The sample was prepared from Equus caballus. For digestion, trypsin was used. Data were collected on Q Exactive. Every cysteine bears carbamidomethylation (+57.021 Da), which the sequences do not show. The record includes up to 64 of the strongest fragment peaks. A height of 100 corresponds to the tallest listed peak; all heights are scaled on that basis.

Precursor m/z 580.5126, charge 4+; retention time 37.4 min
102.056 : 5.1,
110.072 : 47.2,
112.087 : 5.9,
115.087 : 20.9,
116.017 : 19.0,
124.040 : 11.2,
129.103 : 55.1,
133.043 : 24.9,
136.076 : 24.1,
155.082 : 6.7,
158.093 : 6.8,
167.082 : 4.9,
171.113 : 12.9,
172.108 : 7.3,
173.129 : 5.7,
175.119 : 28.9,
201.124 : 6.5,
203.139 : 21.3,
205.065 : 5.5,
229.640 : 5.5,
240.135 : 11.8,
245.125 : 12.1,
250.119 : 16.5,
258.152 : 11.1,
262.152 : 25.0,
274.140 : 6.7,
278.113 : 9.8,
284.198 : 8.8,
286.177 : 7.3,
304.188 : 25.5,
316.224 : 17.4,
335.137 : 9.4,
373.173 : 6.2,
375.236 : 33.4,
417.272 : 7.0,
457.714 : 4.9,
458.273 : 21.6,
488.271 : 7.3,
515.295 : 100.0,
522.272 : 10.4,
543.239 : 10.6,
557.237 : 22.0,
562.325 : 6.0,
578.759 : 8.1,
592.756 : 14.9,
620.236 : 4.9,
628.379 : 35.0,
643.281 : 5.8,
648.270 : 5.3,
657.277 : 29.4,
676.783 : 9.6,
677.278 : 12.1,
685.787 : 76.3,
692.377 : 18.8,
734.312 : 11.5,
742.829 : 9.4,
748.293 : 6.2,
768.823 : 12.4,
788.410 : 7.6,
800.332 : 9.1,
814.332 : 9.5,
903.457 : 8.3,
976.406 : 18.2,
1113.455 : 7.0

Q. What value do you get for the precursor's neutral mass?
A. The neutral mass is 2318.021 Da, from (m/z − 1.00728) × 4.

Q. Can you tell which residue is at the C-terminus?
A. The residue is arginine (R).

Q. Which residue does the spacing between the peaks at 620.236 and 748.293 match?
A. The step is 128.057; glutamine (Q) has residue mass 128.059 and matches it.

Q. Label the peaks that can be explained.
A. {"y5-CH4SO": 515.295, "b12^2": 685.787, "imm. H": 110.072, "y6-CH4SO": 628.379, "y3": 375.236, "b11^2": 657.277, "y1": 175.119, "y2": 262.152, "imm. C(cam)": 133.043, "b9^2": 557.237, "y4-CH4SO": 458.273, "y6": 692.377, "b8": 976.406, "b10^2": 592.756, "internal LG": 171.113, "y2-NH3": 245.125, "b12-NH3^2": 677.278, "b2-H2O": 240.135, "b13^2": 734.312, "y4": 522.272, "b12-H2O^2": 676.783, "b14^2": 814.332, "y7-CH4SO": 788.410, "y1-NH3": 158.093, "internal GP": 155.082, "internal IS": 201.124, "b3": 373.173, "b6": 748.293, "imm. R-NH3": 112.087, "internal IS-CO": 173.129, "internal GM[Oxidation]": 205.065, "b11-H2O^2": 648.270, "imm. E": 102.056, "b5": 620.236}

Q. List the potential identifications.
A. KEDSCQLDHAEGPCLGM[Oxidation]ISR
Conf.: 0.99